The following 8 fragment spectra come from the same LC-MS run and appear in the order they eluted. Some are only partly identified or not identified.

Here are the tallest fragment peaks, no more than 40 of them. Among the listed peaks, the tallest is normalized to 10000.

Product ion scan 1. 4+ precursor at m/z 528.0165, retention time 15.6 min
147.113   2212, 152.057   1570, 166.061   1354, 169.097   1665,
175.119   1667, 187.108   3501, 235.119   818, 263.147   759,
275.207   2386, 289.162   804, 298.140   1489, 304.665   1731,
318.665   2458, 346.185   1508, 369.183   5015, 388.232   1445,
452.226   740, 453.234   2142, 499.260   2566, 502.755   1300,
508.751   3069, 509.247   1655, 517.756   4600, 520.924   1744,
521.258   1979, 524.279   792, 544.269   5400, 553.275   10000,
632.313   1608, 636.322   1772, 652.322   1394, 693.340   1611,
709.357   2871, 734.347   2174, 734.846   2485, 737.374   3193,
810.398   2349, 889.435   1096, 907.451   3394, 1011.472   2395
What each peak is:
| m/z | ion |
|---|---|
| 147.11 | y1 +K |
| 275.21 | y2 +K |
| 652.32 | y5 +FDD |
| 709.36 | y6 +G |
| 810.40 | y7 +T |
| 907.45 | y8 +P |
| 502.76 | y9++ +P |
| 499.26 | b5 |
| 636.32 | b6 +H |
| 318.67 | b6++ |
| 737.37 | b7 +T |
| 369.18 | b7++ |
| 453.23 | b9++ +PA |
| 517.76 | b10++ +E |
| 553.28 | b11++ +A |
| 187.11 | y3-NH3++ |
| 889.44 | y8-H2O |
| 508.75 | b10-H2O++ |
| 509.25 | b10-NH3++ |
| 544.27 | b11-H2O++ |
| 169.10 | internal PA |
| 298.14 | internal PAE |
Leading candidate: [Formyl]-SRVGAHTPAEAPPTGFDDKK
Match probability: 0.75
Other candidates: anything else 0.25

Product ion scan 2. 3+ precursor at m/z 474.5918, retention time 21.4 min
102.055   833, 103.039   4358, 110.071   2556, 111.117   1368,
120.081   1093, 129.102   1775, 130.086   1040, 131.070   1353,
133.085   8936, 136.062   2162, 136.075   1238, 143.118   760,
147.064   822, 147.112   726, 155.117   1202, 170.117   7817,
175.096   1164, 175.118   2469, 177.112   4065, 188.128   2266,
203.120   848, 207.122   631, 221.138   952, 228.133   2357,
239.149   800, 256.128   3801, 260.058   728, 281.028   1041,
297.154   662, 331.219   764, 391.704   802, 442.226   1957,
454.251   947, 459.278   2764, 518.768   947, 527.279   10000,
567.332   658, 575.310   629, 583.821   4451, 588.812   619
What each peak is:
| m/z | ion |
|---|---|
| 175.12 | y1 +R |
| 331.22 | y2 +R |
| 391.70 | y7++ |
| 442.23 | y8++ +T |
| 527.28 | y10++ +GI |
| 583.82 | y11++ +L |
| 256.13 | b2 +[Formyl]-NL |
| 518.77 | y10-NH3++ |
| 575.31 | y11-NH3++ |
| 228.13 | a2 |
| 102.06 | imm E |
| 110.07 | imm H |
Leading candidate: [Formyl]-NLLGITHGAGERR
Match probability: 0.80
Other candidates: anything else 0.20

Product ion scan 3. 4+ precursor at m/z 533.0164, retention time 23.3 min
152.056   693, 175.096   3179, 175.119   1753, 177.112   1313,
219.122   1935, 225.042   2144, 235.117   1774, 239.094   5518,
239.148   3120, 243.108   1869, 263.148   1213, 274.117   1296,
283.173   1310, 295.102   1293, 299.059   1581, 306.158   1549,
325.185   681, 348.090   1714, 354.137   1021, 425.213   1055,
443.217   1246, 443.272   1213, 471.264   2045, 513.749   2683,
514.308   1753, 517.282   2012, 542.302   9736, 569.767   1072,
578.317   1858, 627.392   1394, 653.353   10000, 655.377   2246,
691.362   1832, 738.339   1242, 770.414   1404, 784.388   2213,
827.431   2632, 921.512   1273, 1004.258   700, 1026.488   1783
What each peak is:
| m/z | ion |
|---|---|
| 175.12 | y1 +R |
| 306.16 | y2 +M |
| 443.22 | y3 +H |
| 653.35 | y5 +PL |
| 784.39 | y6 +M |
| 1026.49 | y9 +GGQ |
| 513.75 | y9++ |
| 471.26 | b5 |
| 542.30 | b6 +A |
| 655.38 | b7 +I |
| 770.41 | b8 +N[Deamidated] |
| 827.43 | b9 +G |
| 443.27 | a5 |
| 514.31 | a6 |
| 627.39 | a7 |
| 243.11 | internal GGQ |
Leading candidate: ARSGVAIN[Deamidated]GFEGGQMPLHMR
Match probability: 0.90
PTMs: deamidation on N8 | Backbone bonds with an ion: 11 of 19

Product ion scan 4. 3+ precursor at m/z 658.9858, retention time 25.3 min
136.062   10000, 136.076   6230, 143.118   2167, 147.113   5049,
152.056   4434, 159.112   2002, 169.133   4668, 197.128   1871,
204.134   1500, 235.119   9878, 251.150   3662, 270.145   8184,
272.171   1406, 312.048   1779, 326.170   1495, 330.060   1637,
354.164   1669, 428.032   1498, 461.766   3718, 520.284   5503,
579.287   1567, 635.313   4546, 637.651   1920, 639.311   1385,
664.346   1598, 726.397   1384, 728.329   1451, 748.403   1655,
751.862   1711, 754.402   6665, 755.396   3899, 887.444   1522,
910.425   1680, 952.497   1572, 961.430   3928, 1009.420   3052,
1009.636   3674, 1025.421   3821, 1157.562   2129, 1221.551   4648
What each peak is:
| m/z | ion |
|---|---|
| 147.11 | y1 +K |
| 1025.42 | y7 |
| 1221.55 | y9 +PV |
| 728.33 | y11++ +PH |
| 270.15 | b2 +[Formyl]-LQ |
| 520.28 | b4 +LH |
| 754.40 | b6 +PH |
| 751.86 | b12++ |
| 961.43 | y7-CH4SO |
| 637.65 | parent-CH4SO+++ |
| 326.17 | internal PVE |
| 136.08 | imm Y |
Leading candidate: [Formyl]-LQLHPHPVEFEM[Oxidation]YYK
Match probability: 0.40
Other candidates: anything else 0.60

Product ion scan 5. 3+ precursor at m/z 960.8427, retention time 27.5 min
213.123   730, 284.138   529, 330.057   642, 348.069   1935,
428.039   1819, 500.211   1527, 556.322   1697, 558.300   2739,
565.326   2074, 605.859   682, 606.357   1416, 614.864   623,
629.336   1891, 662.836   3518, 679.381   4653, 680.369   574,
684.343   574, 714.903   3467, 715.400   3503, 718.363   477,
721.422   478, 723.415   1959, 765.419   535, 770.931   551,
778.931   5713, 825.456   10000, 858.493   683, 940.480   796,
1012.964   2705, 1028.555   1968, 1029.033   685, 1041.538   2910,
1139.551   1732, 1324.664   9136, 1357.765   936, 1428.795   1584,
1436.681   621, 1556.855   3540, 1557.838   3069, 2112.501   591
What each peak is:
| m/z | ion |
|---|---|
| 558.30 | y5 |
| 629.34 | y6 +A |
| 825.46 | y8 +PV |
| 940.48 | y9 +D |
| 1041.54 | y10 +T |
| 1324.66 | y12 +PW |
| 662.84 | y12++ |
| 213.12 | b2 +[Formyl]-LA |
| 858.49 | b8 |
| 565.33 | b11++ +GLT |
| 614.86 | b12++ +V |
| 1357.77 | b13 +E |
| 679.38 | b13++ |
| 1428.80 | b14 +A |
| 714.90 | b14++ |
| 1556.86 | b15 +Q |
| 778.93 | b15++ |
| 556.32 | b11-H2O++ |
| 605.86 | b12-H2O++ |
| 284.14 | internal PW |
| 500.21 | internal PWTD |
| 715.40 | b14++ iso1 |
Leading candidate: [Formyl]-LAAPLRAHGLTVEAQPWTDPVAPSQAR
Match probability: 0.70
Other candidates: anything else 0.30

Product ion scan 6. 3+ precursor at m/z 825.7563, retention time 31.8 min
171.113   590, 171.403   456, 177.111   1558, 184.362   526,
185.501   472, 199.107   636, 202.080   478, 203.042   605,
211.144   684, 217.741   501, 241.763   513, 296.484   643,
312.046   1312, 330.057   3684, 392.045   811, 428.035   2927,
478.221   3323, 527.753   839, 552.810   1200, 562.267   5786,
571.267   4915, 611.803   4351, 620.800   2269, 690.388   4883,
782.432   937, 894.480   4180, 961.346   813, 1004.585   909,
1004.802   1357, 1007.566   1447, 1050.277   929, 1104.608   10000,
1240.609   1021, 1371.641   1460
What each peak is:
| m/z | ion |
|---|---|
| 690.39 | y6 |
| 894.48 | y8 +GF |
| 1007.57 | y9 +L |
| 1104.61 | y10 +P |
| 552.81 | y10++ |
| 199.11 | b2 +[Formyl]-AV |
| 478.22 | b8++ |
| 527.75 | b9++ +V |
| 571.27 | b10++ +S |
| 1240.61 | b11 +V |
| 620.80 | b11++ |
| 1371.64 | b12 +M |
| 562.27 | b10-H2O++ |
| 611.80 | b11-H2O++ |
| 171.11 | a2 |
| 211.14 | internal PL |
Leading candidate: [Formyl]-AVANYRHDVSVMPLGFPTGFLR
Match probability: 0.25
Other candidates: anything else 0.75

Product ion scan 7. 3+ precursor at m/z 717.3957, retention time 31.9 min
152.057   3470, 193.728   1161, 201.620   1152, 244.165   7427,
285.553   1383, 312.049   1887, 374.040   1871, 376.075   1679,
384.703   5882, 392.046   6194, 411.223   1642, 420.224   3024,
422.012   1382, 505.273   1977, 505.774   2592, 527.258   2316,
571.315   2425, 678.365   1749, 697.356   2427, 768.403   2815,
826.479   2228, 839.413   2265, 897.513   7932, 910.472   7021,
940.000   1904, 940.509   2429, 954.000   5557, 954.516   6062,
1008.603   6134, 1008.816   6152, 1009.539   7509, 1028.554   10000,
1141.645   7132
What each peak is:
| m/z | ion |
|---|---|
| 244.17 | y2 +PK |
| 826.48 | y7 |
| 897.51 | y8 +A |
| 1028.55 | y9 +M |
| 1141.65 | y10 +L |
| 571.32 | y10++ |
| 527.26 | b4 |
| 697.36 | b6 +GL |
| 768.40 | b7 +A |
| 384.70 | b7++ |
| 420.22 | b8++ +A |
| 910.47 | b9 +A |
| 1009.54 | b10 +V |
| 505.27 | b10++ |
| 954.00 | b18++ |
| 505.77 | y9-H2O++ |
| 411.22 | b8-H2O++ |
Leading candidate: [Formyl]-RNLDGLAAAVLMASERPIPK
Match probability: 0.65
Other candidates: anything else 0.35

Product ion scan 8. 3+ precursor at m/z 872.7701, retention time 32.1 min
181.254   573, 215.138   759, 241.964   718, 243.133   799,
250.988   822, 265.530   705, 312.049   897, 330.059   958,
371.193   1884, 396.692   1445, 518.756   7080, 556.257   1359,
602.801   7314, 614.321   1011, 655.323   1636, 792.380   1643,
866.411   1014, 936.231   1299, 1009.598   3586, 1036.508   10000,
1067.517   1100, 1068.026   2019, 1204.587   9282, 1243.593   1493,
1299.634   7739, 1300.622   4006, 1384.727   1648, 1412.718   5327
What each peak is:
| m/z | ion |
|---|---|
| 556.26 | y4 |
| 655.32 | y5 +V |
| 792.38 | y6 +H |
| 396.69 | y6++ |
| 1036.51 | y8 +PF |
| 518.76 | y8++ |
| 1204.59 | y10 +PA |
| 602.80 | y10++ |
| 243.13 | b2 +[Formyl]-TL |
| 371.19 | b3 +Q |
| 1299.63 | b12 |
| 1412.72 | b13 +L |
| 614.32 | b5-NH3 |
| 215.14 | a2 |
| 1384.73 | a13 |
Leading candidate: [Formyl]-TLQLFGRPDADGLPAPFHVYSMR
Match probability: 0.30
Other candidates: anything else 0.70

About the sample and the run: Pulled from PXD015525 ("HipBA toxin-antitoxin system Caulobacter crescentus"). Species of origin: Caulobacter vibrioides NA1000. Proteins were cut into peptides with trypsin. Spectra were acquired by HCD fragmentation; the instrument was Q Exactive.